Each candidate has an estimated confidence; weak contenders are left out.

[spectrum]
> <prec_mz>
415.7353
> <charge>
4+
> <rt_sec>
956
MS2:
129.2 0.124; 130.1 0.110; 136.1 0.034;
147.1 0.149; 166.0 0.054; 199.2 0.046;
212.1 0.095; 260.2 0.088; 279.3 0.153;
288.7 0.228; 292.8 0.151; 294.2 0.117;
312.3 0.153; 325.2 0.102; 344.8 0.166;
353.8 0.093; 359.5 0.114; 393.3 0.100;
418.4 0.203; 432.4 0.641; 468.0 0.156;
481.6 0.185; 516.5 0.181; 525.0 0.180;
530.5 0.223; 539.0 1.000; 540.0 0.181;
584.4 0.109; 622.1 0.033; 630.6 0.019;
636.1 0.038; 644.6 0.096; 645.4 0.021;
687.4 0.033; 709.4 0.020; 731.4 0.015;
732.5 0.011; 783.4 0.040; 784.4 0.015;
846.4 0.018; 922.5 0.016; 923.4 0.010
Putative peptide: HRHRFEVNPNLIK
Reliability: 99%
Formula: C74H118N26O18; Source protein: CTP synthase 2 (CTPS2, Q9NRF8); Organism: Homo sapiens
Explained peaks: y1-H2O at 129.2; y1 at 147.1; y2 at 260.2; b6^3 at 288.7; y5^2 at 292.8; b2 at 294.2; b6^2 at 432.4; b11^3 at 468.0; b7^2 at 481.6; b8^2 at 539.0; y5 at 584.4; b10^2 at 644.6

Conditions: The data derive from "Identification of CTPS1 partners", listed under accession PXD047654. Organism(s): Homo sapiens. Conditions of this sample: strain: HEK293T; material: cells; extract: GFP-Trap immunoprecipitate, on-bead tryptic digest. Protease used: trypsin. The instrument was Orbitrap Fusion, and the fragmentation method was HCD. The fragment scans are low resolution (about ±0.5 m/z).